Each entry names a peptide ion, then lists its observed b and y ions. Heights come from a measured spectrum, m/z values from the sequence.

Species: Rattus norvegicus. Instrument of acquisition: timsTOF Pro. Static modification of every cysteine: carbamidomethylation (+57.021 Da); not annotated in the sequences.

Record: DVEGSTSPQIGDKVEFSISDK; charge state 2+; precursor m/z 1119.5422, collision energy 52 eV
BEGIN PEAKS
349.172,928 y(3)
462.256,540 y(4)
549.288,999 y(5)
696.356,635 y(6)
825.399,458 y(7)
924.467,893 y(8)
1167.589,482 y(10)
END PEAKS

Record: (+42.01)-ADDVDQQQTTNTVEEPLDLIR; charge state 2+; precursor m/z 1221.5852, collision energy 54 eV
BEGIN PEAKS
401.287,627 y(3)
443.177,861 b(4)
516.314,999 y(4)
686.263,606 b(6)
726.451,680 y(6)
814.321,457 b(7)
855.493,510 y(7)
942.380,786 b(8)
984.536,819 y(8)
1043.428,340 b(9)
1144.475,191 b(10)
1184.652,213 y(10)
1298.695,500 y(11)
END PEAKS

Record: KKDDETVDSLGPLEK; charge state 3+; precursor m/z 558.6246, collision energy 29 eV
BEGIN PEAKS
276.155,938 y(2)
466.222,999 b(8)++
479.266,357 y(9)++
486.292,785 y(4)
487.251,520 b(4)
543.314,928 y(5)
594.791,918 b(11)++
656.398,642 y(6)
717.341,724 b(6)
743.430,591 y(7)
816.410,816 b(7)
858.457,958 y(8)
931.437,265 b(8)
END PEAKS

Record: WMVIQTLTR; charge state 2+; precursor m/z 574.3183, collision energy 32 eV
BEGIN PEAKS
276.167,387 y(2)
318.127,445 b(2)
389.251,401 y(3)
417.195,737 b(3)
490.298,292 y(4)
618.357,620 y(5)
731.441,817 y(6)
830.509,999 y(7)
961.550,416 y(8)
END PEAKS

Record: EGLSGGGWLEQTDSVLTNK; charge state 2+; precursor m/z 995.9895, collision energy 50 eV
BEGIN PEAKS
444.209,631 b(5)
475.287,841 y(4)
558.252,605 b(7)
574.356,999 y(5)
744.331,552 b(8)
857.415,644 b(9)
877.463,880 y(8)
END PEAKS

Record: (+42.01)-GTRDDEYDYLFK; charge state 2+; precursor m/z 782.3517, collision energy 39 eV
BEGIN PEAKS
294.181,268 y(2)
357.188,317 b(3)
407.265,682 y(3)
472.215,459 b(4)
570.329,666 y(4)
587.242,244 b(5)
685.356,215 y(5)
716.285,861 b(6)
848.419,260 y(6)
879.348,219 b(7)
977.461,386 y(7)
994.375,999 b(8)
1092.488,223 y(8)
1157.438,548 b(9)
1207.515,276 y(9)
1270.522,406 b(10)
1417.591,211 b(11)
END PEAKS

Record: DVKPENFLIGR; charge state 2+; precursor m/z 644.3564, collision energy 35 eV
BEGIN PEAKS
343.198,348 b(3)
458.309,246 y(4)
719.420,251 y(6)
848.462,374 y(7)
943.488,46 b(8)
945.515,999 y(8)
1073.610,261 y(9)
END PEAKS

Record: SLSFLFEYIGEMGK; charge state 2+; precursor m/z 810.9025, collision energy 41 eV
BEGIN PEAKS
335.175,515 y(3)
435.224,83 b(4)
464.217,575 y(4)
521.239,999 y(5)
548.308,333 b(5)
634.323,643 y(6)
695.376,242 b(6)
797.386,371 y(7)
824.419,401 b(7)
926.429,295 y(8)
987.482,83 b(8)
1073.497,613 y(9)
1157.588,83 b(10)
1186.581,636 y(10)
1286.630,83 b(11)
1333.650,250 y(11)
1420.682,174 y(12)
END PEAKS

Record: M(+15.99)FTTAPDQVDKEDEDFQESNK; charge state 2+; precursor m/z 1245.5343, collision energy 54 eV
BEGIN PEAKS
477.230,704 y(4)
497.206,845 b(4)
605.289,794 y(5)
752.357,794 y(6)
1111.454,999 y(9)
1368.591,538 y(11)
END PEAKS